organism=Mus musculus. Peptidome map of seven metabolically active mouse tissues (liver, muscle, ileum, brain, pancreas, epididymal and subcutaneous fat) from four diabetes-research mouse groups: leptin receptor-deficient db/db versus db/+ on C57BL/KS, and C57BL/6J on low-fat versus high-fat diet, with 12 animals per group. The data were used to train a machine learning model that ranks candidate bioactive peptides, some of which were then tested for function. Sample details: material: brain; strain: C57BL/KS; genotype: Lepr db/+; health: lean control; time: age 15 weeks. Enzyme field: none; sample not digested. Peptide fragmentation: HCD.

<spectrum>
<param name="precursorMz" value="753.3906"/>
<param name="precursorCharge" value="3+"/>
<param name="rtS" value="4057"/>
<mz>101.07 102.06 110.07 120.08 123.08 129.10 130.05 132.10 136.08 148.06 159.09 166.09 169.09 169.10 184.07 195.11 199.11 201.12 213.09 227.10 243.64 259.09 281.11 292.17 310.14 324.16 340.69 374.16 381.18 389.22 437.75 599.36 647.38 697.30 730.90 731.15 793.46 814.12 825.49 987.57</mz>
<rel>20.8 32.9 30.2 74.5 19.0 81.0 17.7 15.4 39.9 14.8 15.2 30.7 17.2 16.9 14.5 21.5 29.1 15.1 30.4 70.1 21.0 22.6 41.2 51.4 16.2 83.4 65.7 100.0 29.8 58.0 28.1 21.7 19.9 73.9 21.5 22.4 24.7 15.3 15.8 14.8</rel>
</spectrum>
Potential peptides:
* PPPPPPPPPPPLPDPAPPEPEE (prob. 90%)
Modified residues: none | Formula: C108H156N22O31 | Precursor mass error: +8.5 ppm | Matched intensity: 40% | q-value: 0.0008 | Observed mass: 2257.150 Da | Residues the ladder does not order: P5-A16, P17-E19, P20-E21
Peak annotations: 374.16: y3; 324.16: internal-PPE; 697.30: y6; 389.22: b4; 292.17: b3; 102.06: imm E; 381.18: internal-PDPA; 259.09: y2-18; 599.36: internal-PPPPPL; 195.11: b2; 130.05: y1-18; 310.14: internal-PDP; 148.06: y1